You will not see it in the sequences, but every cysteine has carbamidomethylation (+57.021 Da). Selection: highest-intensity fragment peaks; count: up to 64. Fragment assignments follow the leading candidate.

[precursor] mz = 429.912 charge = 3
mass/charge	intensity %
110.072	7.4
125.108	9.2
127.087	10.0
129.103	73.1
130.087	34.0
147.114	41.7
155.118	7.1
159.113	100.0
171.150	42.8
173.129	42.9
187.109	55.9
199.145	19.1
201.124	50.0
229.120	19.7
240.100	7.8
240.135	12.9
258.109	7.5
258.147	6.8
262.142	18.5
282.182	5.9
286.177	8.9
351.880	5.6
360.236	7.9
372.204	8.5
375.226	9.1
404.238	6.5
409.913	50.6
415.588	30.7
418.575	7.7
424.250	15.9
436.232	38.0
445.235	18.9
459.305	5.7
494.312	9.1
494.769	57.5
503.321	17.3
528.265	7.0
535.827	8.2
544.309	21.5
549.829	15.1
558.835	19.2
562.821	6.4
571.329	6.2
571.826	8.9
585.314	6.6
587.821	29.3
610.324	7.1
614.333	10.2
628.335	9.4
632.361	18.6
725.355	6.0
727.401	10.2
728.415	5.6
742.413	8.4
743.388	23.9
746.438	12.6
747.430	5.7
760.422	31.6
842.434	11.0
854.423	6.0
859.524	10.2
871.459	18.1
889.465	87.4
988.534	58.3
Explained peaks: 147.114 is y1+ +K; 262.142 is y2+ +D; 375.226 is y3+ +I; 503.321 is y4+ +K; 632.361 is y5+ +E; 760.422 is y6+ +Q; 889.465 is y7+ +E; 445.235 is y7++; 988.534 is y8+ +V; 494.769 is y8++; 544.309 is y9++ +V; 587.821 is y10++ +S; 201.124 is b2+ +LS; 129.103 is y1-H2O+; 130.087 is y1-NH3+; 742.413 is y6-H2O+; 372.204 is y6-NH3++; 871.459 is y7-H2O+; 436.232 is y7-H2O++; 282.182 is b3-H2O+; 173.129 is a2+; 159.113 is int(SV-CO); 171.150 is int(VV-CO); 187.109 is int(SV); 199.145 is int(VV); 229.120 is int(VE); 240.100 is int(EQ-H2O); 240.135 is int(EK-H2O); 258.109 is int(EQ); 258.147 is int(EK); 286.177 is int(SVV)
Top candidate: LSVVEQEKIDK
Certainty: 0.80
Alternatives: ISVVEQEKIDK (confidence 0.15)
The sequence fits with Ile and with Leu.
Measured neutral mass: 1286.714 Da

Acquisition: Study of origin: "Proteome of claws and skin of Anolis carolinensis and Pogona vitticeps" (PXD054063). The study's record names Anolis carolinensis and Pogona vitticeps. Conditions of this sample: material: back skin. Proteins were subjected to digestion with trypsin. Acquired on Orbitrap Exploris 480 with HCD.